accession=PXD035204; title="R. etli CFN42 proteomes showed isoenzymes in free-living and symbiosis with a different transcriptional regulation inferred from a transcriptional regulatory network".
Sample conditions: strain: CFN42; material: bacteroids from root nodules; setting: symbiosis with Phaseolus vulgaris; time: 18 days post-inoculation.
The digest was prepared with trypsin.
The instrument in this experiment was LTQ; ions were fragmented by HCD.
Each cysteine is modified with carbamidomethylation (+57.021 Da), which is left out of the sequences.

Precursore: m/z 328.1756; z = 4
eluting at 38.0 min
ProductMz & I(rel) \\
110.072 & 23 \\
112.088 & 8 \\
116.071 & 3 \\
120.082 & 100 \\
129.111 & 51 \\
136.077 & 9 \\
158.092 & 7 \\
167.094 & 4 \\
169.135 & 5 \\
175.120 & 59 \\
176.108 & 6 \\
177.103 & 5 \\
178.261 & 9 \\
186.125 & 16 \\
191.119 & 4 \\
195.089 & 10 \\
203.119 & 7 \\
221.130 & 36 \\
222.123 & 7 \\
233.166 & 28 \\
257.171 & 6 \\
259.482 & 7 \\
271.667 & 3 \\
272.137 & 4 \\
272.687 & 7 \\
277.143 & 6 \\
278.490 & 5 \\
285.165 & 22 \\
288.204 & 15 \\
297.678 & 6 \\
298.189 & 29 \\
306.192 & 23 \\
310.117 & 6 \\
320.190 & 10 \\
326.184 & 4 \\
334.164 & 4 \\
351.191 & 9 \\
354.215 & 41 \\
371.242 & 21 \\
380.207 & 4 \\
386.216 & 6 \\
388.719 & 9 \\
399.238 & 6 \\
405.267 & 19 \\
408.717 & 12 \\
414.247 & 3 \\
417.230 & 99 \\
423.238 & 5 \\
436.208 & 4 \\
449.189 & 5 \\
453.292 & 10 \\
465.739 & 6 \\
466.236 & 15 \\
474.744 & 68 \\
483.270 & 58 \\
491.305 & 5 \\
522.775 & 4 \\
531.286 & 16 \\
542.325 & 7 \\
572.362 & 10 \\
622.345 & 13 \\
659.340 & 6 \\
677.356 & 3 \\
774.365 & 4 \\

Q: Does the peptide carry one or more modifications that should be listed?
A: No modification to report.

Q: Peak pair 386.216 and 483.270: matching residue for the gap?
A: The difference is 97.054, which corresponds to proline (P), residue mass 97.053.

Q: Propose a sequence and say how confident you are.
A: TFIDGHRPPNR
Confidence in the match: 0.99

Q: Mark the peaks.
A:
* 175.12 = y(1)
* 386.22 = y(3)
* 483.27 = y(4)
* 320.19 = y(5)++
* 388.72 = y(6)++
* 259.48 = y(6)+++
* 417.23 = y(7)++
* 278.49 = y(7)+++
* 474.74 = y(8)++
* 531.29 = y(9)++
* 158.09 = y(1)-NH3
* 272.14 = y(2)-NH3
* 622.35 = y(5)-NH3
* 380.21 = y(6)-NH3++
* 408.72 = y(7)-NH3++
* 465.74 = y(8)-H2O++
* 522.78 = y(9)-NH3++
* 221.13 = a(2)
* 167.09 = internal GH-CO
* 195.09 = internal GH
* 310.12 = internal DGH
* 351.19 = internal GHR
* 110.07 = imm. H
* 112.09 = imm. R-NH3
* 120.08 = imm. F